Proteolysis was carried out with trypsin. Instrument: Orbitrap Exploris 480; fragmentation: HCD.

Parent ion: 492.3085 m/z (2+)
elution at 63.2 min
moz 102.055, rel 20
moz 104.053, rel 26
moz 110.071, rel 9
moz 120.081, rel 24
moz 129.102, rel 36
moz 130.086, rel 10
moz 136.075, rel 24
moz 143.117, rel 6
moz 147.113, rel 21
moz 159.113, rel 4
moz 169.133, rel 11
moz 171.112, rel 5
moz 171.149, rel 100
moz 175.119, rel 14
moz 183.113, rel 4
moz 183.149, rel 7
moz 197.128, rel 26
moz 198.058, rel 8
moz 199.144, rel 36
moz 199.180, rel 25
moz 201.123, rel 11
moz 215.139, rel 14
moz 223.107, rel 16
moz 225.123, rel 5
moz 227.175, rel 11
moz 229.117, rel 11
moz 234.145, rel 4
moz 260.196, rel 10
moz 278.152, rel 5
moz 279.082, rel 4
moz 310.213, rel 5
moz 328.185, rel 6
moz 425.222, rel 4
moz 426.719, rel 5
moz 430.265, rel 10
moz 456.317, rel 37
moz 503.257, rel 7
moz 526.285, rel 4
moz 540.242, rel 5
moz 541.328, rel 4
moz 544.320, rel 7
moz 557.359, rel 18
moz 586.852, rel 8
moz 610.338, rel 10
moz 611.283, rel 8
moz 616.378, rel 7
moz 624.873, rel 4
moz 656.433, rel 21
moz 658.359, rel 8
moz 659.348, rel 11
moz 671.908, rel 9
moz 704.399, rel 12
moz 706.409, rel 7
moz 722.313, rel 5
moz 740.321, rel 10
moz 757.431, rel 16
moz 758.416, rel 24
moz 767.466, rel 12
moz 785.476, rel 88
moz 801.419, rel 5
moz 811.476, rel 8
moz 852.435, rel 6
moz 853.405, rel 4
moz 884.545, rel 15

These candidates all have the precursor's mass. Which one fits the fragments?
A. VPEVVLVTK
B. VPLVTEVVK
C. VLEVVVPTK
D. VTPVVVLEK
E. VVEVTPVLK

E, VVEVTPVLK.

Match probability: 0.99
Ion assignments: 147.113 = y1, 260.196 = y2, 456.317 = y4, 557.359 = y5, 656.433 = y6, 785.476 = y7, 884.545 = y8, 199.144 = b2, 328.185 = b3, 129.102 = y1-H2O, 130.086 = y1-NH3, 767.466 = y7-H2O, 706.409 = b7-H2O, 171.149 = a2, 169.133 = int PV-CO, 183.113 = int VT-H2O, 197.128 = int PV, 201.123 = int VT, 229.117 = int VE, 310.213 = int PVL, 102.055 = imm. E